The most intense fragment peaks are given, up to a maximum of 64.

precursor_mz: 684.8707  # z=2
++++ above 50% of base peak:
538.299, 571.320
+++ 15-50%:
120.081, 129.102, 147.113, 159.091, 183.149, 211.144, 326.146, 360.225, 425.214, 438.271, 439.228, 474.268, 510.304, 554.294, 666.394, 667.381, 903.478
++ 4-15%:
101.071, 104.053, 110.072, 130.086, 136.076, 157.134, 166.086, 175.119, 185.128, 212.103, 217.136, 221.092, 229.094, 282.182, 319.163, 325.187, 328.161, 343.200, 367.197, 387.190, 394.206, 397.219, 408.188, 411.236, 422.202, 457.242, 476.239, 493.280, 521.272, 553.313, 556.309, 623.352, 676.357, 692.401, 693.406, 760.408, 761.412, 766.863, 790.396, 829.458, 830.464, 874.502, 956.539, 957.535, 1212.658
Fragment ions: 147.113 y1, 476.239 y4, 676.357 y6, 790.396 y7, 903.478 y8, 1212.658 y11, 367.197 b4, 693.406 b7, 130.086 y1-NH3, 387.190 y3-H2O, 571.320 y5-H2O, 129.102 a2
Proposed peptide: GVD[-18.0106]LVLNSLAEEK
Confidence: fairly confident
Modifications: dehydration on D3
Monoisotopic mass: 1367.7296 Da
Intensity explained: 25%
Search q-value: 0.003
Protein's organism: Homo sapiens
Measured neutral mass: 1367.727 Da
Order not fixed by the main ion series: G1-V2, D3-L4, S8-L9, A10-E12

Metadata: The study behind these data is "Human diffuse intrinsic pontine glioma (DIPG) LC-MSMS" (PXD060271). The specimen is from Homo sapiens. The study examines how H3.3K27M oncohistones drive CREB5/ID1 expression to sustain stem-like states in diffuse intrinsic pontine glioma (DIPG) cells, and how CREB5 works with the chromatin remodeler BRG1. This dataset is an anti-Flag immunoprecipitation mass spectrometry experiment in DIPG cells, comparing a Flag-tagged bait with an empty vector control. Digest: trypsin. Note that the data were acquired on Q Exactive HF with HCD fragmentation.